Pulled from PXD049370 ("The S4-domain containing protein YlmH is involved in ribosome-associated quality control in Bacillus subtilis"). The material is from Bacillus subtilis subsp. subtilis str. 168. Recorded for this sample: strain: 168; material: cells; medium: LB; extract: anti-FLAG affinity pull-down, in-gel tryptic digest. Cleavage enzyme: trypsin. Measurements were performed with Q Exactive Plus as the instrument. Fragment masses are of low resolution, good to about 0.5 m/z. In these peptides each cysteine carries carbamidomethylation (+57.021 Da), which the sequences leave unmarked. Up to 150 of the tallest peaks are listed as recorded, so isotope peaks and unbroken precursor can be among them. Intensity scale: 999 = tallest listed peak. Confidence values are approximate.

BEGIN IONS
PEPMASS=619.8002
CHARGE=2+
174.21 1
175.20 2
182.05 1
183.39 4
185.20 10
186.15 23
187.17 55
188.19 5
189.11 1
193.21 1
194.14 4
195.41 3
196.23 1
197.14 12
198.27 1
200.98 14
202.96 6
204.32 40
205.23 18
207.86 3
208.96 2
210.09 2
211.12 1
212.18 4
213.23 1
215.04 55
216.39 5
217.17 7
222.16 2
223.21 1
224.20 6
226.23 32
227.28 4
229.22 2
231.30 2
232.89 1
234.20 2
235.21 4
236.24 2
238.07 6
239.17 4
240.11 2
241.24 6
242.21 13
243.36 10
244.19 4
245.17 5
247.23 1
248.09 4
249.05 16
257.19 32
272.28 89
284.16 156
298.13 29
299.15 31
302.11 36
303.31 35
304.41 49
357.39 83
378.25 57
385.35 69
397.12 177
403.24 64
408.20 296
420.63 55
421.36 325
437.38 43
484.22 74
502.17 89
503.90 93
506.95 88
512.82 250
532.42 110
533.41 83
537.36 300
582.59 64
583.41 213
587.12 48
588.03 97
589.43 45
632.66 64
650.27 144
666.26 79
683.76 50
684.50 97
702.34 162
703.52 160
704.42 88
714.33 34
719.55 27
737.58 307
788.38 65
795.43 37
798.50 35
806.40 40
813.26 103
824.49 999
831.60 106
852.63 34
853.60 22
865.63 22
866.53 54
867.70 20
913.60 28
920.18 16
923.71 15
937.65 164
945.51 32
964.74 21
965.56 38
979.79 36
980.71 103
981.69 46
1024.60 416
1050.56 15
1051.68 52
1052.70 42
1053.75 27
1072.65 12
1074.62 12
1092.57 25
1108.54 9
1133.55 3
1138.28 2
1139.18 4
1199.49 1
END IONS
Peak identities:
408.20,y3
537.36,y4
650.27,y5
737.58,y6
824.49,y7
937.65,y8
1024.60,y9
512.82,y9^2
215.04,b2
302.11,b3
502.17,b5
589.43,b6
702.34,b7
831.60,b8
945.51,b9
1092.57,b10
719.55,y6-18
806.40,y7-18
503.90,y9-18^2
284.16,b3-18
397.12,b4-18
484.22,b5-18
684.50,b7-18
187.17,a2
Call: DVSISSLENM[+15.9949]K
Estimated probability: 0.99
Other contenders: none found
Monoisotopic mass: 1237.5860 Da
Bond coverage: 9 of 10
Source protein: Transcription termination factor Rho (rho, Q03222)
Stretches of unproven order: D1-V2